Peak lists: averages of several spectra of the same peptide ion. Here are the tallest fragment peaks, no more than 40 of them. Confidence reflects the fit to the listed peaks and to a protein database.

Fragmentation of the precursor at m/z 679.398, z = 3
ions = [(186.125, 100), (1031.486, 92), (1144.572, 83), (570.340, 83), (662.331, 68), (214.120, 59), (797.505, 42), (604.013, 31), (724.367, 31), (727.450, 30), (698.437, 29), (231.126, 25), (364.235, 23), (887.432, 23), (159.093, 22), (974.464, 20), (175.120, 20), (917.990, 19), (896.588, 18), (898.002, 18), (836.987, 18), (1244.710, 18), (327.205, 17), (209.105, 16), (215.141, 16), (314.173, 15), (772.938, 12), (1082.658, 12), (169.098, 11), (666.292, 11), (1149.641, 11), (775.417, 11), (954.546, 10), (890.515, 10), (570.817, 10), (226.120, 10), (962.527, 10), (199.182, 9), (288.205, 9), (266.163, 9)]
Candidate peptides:
* LLHKDTVFWVVKPQIGR	99%
Calculated mass: 2035.1731 Da
Protein match: Intermembrane transport protein PqiB (pqiB, P43671)
Position in protein: 97-113
Organism: Escherichia coli
Fragment matches:
570.340,y5
797.505,y7
604.013,y15^3
698.437,y6
364.235,b3
159.093,imm. W
175.120,y1
836.987,y14^2
772.938,y13^2
1082.658,y9
954.546,b8
570.817,b9^2
199.182,a2

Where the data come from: Origin (species): Escherichia coli. Tandem mass spectra were obtained by HCD.